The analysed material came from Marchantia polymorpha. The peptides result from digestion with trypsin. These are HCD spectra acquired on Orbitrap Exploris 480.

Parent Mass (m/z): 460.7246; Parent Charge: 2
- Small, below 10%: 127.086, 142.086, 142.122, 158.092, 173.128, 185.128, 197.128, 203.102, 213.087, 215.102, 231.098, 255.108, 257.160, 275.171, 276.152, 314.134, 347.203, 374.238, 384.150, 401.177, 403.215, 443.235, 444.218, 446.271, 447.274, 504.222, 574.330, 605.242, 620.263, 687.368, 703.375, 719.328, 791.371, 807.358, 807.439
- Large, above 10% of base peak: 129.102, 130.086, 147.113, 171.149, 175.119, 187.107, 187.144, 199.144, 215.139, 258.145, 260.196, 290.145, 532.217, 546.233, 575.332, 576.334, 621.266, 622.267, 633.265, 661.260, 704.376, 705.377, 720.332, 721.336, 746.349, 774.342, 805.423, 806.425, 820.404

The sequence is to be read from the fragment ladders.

The neutral mass calculated from the precursor m/z 460.7246 and charge 2+ is 919.435 Da.

y series, C-terminal residue first, counted from water plus a proton (19.018):
y1 147.113: +128.095 = K
y2 260.196: +113.083 = L/I
y? 805.423: +545.227 = a gap that this step does not resolve
What remains between the final y ion and the whole peptide (MH+)? 115.02 = D

For the b series, read from the N-terminus and start from a proton (1.007):
b? 401.177: +400.170 = a gap that this step does not resolve
b? 532.217: +131.040 = M
b? 661.260: +129.043 = E
b? 774.342: +113.082 = L/I
From the last b ion to the whole peptide (MH+ - H2O): 128.09 = K

The complement of y 805.423 lies 285.15 from b 401.177: a gap that fits E + R, or V + W (order open)

These singly charged ions give only part of the sequence: D<285.15>MELK. L stands for leucine or isoleucine, which have the same mass.

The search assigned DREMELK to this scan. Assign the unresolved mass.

Gap 285.15 -> RE (285.144)
The peptide's calculated mass is 919.443 Da.

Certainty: 90%
Labelled peaks: 661.26 is b5, 147.11 is y1, 129.10 is y1-H2O, 130.09 is y1-NH3, 633.27 is a5, 260.20 is y2, 774.34 is b6, 746.35 is a6, 532.22 is b4, 805.42 is y6, 546.23 is REME internal, 403.22 is y6²⁺, 401.18 is b3, 384.15 is b3-NH3, 255.11 is b2-NH3, 504.22 is a4
Probably co-isolated: ITEQVATR (2+, m/z 459.25): 175.12 is y1, 215.14 is b2, 347.20 is y3, 446.27 is y4, 574.33 is y5, 703.38 is y6